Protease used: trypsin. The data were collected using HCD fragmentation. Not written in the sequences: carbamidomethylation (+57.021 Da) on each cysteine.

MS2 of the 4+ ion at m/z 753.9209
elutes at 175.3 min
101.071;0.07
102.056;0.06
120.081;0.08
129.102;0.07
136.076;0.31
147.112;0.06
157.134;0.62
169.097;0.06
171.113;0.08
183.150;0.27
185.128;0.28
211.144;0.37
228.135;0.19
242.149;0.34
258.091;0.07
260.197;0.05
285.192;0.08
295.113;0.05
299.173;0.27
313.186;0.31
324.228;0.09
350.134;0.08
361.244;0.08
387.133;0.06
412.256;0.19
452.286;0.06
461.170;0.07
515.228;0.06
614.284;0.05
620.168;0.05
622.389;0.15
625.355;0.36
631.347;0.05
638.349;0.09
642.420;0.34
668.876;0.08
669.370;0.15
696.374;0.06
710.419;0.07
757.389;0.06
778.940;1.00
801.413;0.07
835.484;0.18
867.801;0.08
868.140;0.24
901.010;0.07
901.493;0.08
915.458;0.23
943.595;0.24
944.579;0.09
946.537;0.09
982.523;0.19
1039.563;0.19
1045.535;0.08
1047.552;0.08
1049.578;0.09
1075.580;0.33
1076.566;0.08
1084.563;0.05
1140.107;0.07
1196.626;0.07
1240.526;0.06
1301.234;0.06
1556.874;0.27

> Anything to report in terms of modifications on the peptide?
No, nothing to report.

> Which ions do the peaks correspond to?
147.112 (y1) | 260.197 (y2) | 361.244 (y3) | 642.420 (y6) | 1556.874 (y14) | 778.940 (y14²⁺) | 835.484 (y15²⁺) | 901.010 (y16²⁺) | 982.523 (y17²⁺) | 867.801 (y23³⁺) | 185.128 (b2) | 242.149 (b3) | 313.186 (b4) | 412.256 (b5) | 622.389 (b7) | 129.102 (y1-H2O) | 157.134 (a2) | 285.192 (a4) | 169.097 (int PA) | 171.113 (int IG) | 183.150 (int PL-CO) | 211.144 (int PL) | 228.135 (int GAV) | 258.091 (int PC) | 295.113 (int YM) | 299.173 (int IQG) | 324.228 (int PLI) | 350.134 (int GEY) | 387.133 (int PCE) | 452.286 (int PLIQ) | 515.228 (int PCEK) | 638.349 (int PLIQGE) | 101.071 (imm Q) | 102.056 (imm E) | 136.076 (imm Y)

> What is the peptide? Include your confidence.
AIGAVPLIQGEYMIPCEKVSTLPAITLK (0.99)

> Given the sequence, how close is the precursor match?
Taking 753.9183 as the calculated m/z, the error equals +3.5 ppm.

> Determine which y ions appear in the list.
y1, y2, y3, y6, y14, y15, y16, y17 and y23.

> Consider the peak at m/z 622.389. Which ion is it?
The peak at m/z 622.389 belongs to b7, i.e. the first 7 residues (AIGAVPL), charge 1+.